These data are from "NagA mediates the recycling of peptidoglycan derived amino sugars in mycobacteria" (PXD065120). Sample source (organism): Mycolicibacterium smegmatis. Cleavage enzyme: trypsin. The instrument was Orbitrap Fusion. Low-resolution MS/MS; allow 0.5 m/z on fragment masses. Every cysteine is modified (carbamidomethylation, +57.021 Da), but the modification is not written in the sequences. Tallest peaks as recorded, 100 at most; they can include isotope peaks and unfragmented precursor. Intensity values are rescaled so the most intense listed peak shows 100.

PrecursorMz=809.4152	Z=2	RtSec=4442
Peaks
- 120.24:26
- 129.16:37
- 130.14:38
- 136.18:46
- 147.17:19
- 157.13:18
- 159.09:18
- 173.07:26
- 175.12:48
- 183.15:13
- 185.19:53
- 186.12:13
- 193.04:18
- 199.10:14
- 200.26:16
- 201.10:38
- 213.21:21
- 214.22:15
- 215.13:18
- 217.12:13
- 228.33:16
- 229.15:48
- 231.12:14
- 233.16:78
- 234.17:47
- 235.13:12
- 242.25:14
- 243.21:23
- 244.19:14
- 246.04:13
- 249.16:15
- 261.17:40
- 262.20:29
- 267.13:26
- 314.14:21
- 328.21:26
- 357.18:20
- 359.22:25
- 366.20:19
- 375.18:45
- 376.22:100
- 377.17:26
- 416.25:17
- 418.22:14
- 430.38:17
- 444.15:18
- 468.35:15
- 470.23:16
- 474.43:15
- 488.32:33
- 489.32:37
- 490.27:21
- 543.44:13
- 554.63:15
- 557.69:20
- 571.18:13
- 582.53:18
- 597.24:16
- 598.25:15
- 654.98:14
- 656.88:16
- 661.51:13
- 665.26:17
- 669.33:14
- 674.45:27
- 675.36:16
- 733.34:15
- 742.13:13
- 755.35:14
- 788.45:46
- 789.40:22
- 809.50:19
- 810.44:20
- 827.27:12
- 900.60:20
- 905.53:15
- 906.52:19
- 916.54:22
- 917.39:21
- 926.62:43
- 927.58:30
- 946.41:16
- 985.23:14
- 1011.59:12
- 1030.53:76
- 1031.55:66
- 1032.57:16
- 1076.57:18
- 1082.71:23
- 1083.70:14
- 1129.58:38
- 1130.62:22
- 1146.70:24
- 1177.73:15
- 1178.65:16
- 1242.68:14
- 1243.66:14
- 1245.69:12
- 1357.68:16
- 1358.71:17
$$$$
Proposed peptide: FIDLVNQNADELAR
Confidence in the match: very strong
Modifications: none
Theoretical neutral mass: 1616.8158 Da
Precursor mass error: +0.0 ppm
Bonds covered: 9 of 13
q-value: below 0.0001
Protein match: methylmalonate-semialdehyde dehydrogenase (CoA acylating) (mmsA, I7F8Q0)
Neutral mass: 1616.816 Da
Stretches of unproven order: F1-I2, N8-D10, L12-A13
Ions assigned:
| m/z | ion |
|---|---|
| 376.22 | b3 |
| 233.16 | a2 |
| 1030.53 | y9 |
| 229.15 | y2-NH3 |
| 175.12 | y1 |
| 788.45 | y7 |
| 261.17 | b2 |
| 1129.58 | y10 |
| 489.32 | b4 |
| 488.32 | y4 |
| 674.45 | y6 or a6 |
| 377.17 | b3+i |
| 359.22 | y3 |
| 243.21 | b2-H2O |
| 916.54 | y8 |
| 789.40 | y7+i |
| 157.13 | y1-H2O |
| 1358.71 | y12+i |
| 1357.68 | y12 |
| 1242.68 | y11 |